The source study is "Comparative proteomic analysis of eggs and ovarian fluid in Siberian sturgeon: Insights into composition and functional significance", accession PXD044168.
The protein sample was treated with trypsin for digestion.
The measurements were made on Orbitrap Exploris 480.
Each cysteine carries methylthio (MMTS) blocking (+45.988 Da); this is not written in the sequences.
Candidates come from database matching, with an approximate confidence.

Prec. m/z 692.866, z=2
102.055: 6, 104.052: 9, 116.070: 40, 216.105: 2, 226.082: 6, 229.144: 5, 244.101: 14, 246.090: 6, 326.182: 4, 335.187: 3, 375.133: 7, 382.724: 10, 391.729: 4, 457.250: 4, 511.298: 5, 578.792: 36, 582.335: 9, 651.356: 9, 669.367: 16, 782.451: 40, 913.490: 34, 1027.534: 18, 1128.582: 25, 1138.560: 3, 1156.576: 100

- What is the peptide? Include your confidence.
  RSPGLASIMNEIP, very strong, 99%

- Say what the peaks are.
  102.055 = imm(E); 104.052 = imm(M); 116.070 = y1; 246.090 = int. MN; 326.182 = b7-H2O^2; 335.187 = b7^2; 375.133 = int. MNE; 382.724 = b8-H2O^2; 391.729 = b8^2; 457.250 = b9^2; 511.298 = b5; 578.792 = b11^2; 582.335 = b6; 651.356 = b7-H2O; 669.367 = b7; 782.451 = b8; 913.490 = b9; 1027.534 = b10; 1128.582 = a11; 1138.560 = b11-H2O; 1156.576 = b11

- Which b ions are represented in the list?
  b5, b6, b7, b8, b9, b10 and b11.

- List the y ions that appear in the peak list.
  y1.

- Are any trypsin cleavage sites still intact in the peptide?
  It contains 1, located after R1.

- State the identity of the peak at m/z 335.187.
  That's b7^2 at m/z 335.187, in other words the first 7 residues (RSPGLAS), charge 2+.